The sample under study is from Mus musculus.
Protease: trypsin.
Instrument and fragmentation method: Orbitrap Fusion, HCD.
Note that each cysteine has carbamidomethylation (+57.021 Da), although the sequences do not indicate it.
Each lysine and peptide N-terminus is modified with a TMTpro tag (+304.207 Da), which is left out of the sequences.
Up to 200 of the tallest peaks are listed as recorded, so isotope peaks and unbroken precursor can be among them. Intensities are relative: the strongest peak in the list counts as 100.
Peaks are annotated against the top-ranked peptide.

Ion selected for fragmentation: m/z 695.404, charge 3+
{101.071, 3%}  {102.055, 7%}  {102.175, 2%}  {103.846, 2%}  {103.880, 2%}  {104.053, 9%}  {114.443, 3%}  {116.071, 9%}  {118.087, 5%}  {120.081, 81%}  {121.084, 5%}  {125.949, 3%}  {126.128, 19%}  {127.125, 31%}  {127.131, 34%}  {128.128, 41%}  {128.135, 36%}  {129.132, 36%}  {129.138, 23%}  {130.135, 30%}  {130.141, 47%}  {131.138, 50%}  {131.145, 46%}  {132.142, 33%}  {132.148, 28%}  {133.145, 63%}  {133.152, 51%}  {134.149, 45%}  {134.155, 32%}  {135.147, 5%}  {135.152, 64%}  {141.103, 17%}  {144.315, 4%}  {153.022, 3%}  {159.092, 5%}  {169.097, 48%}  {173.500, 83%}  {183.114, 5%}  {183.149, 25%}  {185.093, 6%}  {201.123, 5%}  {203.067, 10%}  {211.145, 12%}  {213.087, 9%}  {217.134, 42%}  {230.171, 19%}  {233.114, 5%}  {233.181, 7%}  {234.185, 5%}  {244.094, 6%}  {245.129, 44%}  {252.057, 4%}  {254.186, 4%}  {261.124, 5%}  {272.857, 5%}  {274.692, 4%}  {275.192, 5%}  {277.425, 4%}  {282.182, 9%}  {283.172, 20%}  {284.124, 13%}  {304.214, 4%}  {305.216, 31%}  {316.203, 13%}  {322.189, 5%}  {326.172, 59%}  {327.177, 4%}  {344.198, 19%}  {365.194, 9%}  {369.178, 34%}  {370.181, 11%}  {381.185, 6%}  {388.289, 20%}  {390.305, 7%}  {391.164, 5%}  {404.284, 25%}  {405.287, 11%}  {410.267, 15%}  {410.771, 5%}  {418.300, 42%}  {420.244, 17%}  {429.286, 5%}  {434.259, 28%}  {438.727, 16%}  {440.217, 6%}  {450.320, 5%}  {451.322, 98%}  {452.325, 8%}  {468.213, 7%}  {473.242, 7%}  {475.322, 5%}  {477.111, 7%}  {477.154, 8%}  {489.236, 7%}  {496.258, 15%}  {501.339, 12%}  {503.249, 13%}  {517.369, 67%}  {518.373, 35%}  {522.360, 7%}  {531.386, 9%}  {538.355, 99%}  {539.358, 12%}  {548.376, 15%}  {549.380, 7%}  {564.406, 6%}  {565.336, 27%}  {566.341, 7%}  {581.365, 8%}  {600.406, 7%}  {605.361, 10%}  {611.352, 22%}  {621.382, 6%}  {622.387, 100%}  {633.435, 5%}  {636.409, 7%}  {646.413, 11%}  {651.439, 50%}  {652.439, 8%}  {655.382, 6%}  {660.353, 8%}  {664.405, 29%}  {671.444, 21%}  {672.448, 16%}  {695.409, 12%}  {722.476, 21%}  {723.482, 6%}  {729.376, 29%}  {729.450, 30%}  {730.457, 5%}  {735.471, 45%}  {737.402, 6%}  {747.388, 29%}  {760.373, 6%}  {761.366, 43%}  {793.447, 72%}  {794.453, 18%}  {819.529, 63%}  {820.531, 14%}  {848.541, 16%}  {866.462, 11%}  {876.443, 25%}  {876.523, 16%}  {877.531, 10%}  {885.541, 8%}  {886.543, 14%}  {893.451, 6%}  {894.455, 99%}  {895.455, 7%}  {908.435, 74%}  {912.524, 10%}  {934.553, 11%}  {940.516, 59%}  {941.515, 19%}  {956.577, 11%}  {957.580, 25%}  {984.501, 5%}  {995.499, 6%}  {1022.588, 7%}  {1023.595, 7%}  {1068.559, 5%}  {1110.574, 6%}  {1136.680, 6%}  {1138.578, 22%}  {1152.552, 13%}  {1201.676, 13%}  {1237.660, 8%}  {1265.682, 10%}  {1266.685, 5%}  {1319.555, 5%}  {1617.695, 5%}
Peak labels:
451.322	y1 +K
538.355	y2 +S
651.439	y3 +L
722.476	y4 +A
819.529	y5 +P
410.267	y5^2
934.553	y6 +D
418.300	b1 +L
565.336	b2 +M[Oxidation]
664.405	b3 +V
793.447	b4 +E
940.516	b5 +F
1265.682	b8 +PLD
633.435	y3-H2O
501.339	b2-CH4SO
600.406	b3-CH4SO
729.450	b4-CH4SO
876.523	b5-CH4SO
1201.676	b8-CH4SO
390.305	a1
636.409	a3
912.524	a5
695.409	parent^3
282.182	internal PAL
284.124	internal DPA
326.172	internal PLD
473.242	internal VEFP
102.055	imm(E)
104.053	imm(M)
120.081	imm(F)
305.216	cleaved tag
126.128	reporter
127.125	reporter
127.131	reporter
128.128	reporter
128.135	reporter
129.132	reporter
129.138	reporter
130.135	reporter
130.141	reporter
131.138	reporter
131.145	reporter
132.142	reporter
132.148	reporter
133.145	reporter
133.152	reporter
134.149	reporter
134.155	reporter
135.147	reporter
135.152	reporter
121.084	imm(F) iso1
327.177	internal PLD iso1
410.771	y5^2 iso1
452.325	y1 iso1
539.358	y2 iso1
566.341	b2 iso1
652.439	y3 iso1
723.482	y4 iso1
730.457	b4-CH4SO iso1
794.453	b4 iso1
820.531	y5 iso1
877.531	b5-CH4SO iso1
941.515	b5 iso1
1266.685	b8 iso1
Sequence: LM[Oxidation]VEFPLDPALSK
Match confidence: near certain
PTMs: oxidation on M2 | Molecular formula: C84[13C]14H160N16[15N]4O26S | Explained intensity: 52% | Bonds covered: 11 of 12 | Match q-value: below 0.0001 | Measured neutral mass: 2083.190 Da | Order not fixed by the main ion series: P6-L7
Another precursor seems to contribute: EPESFPFVILGNK (3+, m/z 695.73): y3 622.387, b3 660.353, y4 735.471, b4 747.388, b5 894.455, b7 1138.578